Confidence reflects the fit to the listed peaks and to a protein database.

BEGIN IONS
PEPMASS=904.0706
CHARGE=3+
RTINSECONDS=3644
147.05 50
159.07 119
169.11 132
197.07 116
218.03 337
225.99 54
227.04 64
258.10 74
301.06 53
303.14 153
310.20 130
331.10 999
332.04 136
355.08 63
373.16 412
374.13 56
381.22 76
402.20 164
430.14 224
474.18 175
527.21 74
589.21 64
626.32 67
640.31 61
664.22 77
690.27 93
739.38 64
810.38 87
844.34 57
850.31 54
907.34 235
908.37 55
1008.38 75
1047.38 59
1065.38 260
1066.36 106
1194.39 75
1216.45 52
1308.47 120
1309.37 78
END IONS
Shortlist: {"C[Carbamidomethyl]GLVPVLAENYE[Carbamidomethyl]NEGTGC[Carbamidomethyl]TDTPEK": "40%", "C[Carbamidomethyl]GLVPVLAE[Carbamidomethyl]NYENEGTGC[Carbamidomethyl]TDTPEK": "30%"}
Too few site-determining ions to place the modification firmly.
Observed mass: 2709.190 Da
Peak assignments, assuming the first:
mz,ion
331.10,b3
373.16,y3
218.03,b2
1065.38,y10
907.34,y8
430.14,b4
474.18,y4
402.20,a4
303.14,a3
1308.47,y12
1066.36,y10 13C
690.27,y6
810.38,b8
1309.37,y12 13C
1194.39,y11
1008.38,y9
258.10,y2-H2O
527.21,b5
626.32,b6
739.38,b7
589.21,y5
355.08,y3-H2O
1047.38,y10-H2O
374.13,y3 13C
908.37,y8 13C
850.31,y7
1216.45,b11
147.05,y1

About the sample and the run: Enzyme used for proteolysis: trypsin. The method of fragmentation was HCD. Fragment m/z values are accurate only to about 0.5.